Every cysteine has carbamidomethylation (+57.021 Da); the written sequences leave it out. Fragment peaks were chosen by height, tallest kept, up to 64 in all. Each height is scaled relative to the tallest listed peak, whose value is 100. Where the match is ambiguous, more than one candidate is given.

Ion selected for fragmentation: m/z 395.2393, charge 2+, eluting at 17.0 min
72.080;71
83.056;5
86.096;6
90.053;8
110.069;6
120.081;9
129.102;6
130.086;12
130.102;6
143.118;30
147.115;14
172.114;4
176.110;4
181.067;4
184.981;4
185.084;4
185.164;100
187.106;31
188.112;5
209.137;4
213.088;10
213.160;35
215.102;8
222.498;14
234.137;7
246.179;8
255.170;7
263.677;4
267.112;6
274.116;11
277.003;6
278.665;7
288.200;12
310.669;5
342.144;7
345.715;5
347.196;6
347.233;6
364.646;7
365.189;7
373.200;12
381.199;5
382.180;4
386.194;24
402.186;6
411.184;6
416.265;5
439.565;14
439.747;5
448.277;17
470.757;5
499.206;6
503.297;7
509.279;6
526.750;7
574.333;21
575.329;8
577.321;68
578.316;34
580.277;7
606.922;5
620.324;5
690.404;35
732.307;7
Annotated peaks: 147.115 (y1 +K), 246.179 (y2 +V), 347.233 (y3 +T), 448.277 (y4 +T), 577.321 (y5 +E), 690.404 (y6 +L), 213.160 (b2 +VL), 129.102 (y1-18), 130.086 (y1-17), 185.164 (a2), 72.080 (immonium V), 86.096 (immonium L/I)
ID: VLETTVK
Match probability: 99%
Calculated monoisotopic mass: 788.4644 Da; Precursor mass error: -0.4 ppm; Precursor neutral mass: 788.464 Da

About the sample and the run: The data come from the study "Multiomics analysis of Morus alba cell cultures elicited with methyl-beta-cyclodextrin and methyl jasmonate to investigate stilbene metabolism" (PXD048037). The biological source of the sample is Morus alba. Recorded for this sample: material: suspension culture cells; extract: total protein, phenol extraction, tryptic digest; treatment: control (unelicited); time: 24 h. Proteins were subjected to digestion with trypsin. Recorded with CID fragmentation (instrument: 6550 iFunnel Q-TOF LC/MS).